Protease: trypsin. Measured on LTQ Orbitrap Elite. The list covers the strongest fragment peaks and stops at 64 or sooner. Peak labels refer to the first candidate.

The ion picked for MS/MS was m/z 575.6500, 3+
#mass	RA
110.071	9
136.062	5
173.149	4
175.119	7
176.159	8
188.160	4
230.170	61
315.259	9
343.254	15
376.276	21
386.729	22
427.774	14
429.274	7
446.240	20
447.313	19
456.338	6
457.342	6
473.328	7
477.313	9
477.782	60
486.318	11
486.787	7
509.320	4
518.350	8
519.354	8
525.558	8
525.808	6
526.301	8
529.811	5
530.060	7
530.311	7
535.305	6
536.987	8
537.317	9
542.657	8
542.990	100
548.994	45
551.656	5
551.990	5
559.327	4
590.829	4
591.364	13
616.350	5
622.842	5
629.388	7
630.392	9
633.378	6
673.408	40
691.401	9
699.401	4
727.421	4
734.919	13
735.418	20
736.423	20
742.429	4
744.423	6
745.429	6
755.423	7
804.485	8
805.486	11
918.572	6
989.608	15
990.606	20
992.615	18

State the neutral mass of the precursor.
The m/z less the proton mass (1.00728), all multiplied by 3, is 1723.928 Da.

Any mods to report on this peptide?
Yes, the following: a TMT 6/10/11-plex tag on the N-terminus, phosphorylation on S7 and a TMT 6/10/11-plex tag on K11.

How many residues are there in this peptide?
Residues: 11.

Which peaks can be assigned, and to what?
m/z 230.170: whole tag
m/z 376.276: y1
m/z 386.729: b5++
m/z 446.240: b2
m/z 447.313: y2
m/z 477.782: b7-H3PO4++
m/z 542.990: precursor-H3PO4+++
m/z 559.327: b3
m/z 590.829: b9-H3PO4++
m/z 591.364: y9-H3PO4++
m/z 616.350: b4
m/z 673.408: y4
m/z 742.429: y5-H3PO4
m/z 755.423: b5-NH3

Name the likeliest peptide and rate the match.
[TMT6plex]-TDIGRLS[Phospho]PEAK[TMT6plex] - 99%

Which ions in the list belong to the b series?
b2, b3, b4 and b5.

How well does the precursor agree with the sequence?
With a calculated m/z of 575.6498, the error comes to +0.4 ppm.

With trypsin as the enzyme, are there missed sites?
n = 1; after R5.